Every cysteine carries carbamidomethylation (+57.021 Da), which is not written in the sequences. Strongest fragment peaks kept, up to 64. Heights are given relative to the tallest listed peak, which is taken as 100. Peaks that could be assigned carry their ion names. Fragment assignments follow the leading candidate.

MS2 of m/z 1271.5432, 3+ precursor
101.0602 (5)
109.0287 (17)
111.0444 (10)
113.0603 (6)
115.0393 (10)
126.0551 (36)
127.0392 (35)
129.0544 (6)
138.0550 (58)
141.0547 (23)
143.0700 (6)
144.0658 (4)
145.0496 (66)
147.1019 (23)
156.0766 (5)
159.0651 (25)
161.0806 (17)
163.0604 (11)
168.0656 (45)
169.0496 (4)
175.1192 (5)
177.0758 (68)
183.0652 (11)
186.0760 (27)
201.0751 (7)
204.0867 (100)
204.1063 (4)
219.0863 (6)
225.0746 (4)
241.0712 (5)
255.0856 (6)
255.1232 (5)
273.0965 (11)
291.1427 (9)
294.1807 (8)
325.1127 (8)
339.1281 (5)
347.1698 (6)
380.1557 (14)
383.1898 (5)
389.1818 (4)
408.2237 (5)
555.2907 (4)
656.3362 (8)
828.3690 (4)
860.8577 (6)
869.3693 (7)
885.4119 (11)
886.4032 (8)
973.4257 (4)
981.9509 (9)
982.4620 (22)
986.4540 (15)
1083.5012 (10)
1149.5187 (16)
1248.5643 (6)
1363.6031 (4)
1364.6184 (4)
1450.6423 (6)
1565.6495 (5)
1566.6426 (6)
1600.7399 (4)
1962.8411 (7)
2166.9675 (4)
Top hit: no peptide assigned
Precursor neutral mass: 3811.608 Da

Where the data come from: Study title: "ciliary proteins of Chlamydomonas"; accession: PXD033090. Species of origin: Chlamydomonas reinhardtii. Sample details: strain: 21gr (CC-1690, mt+); genotype: wild type; material: cilia. Proteins were digested with trypsin. Precursors were fragmented using HCD; instrument: Q Exactive HF.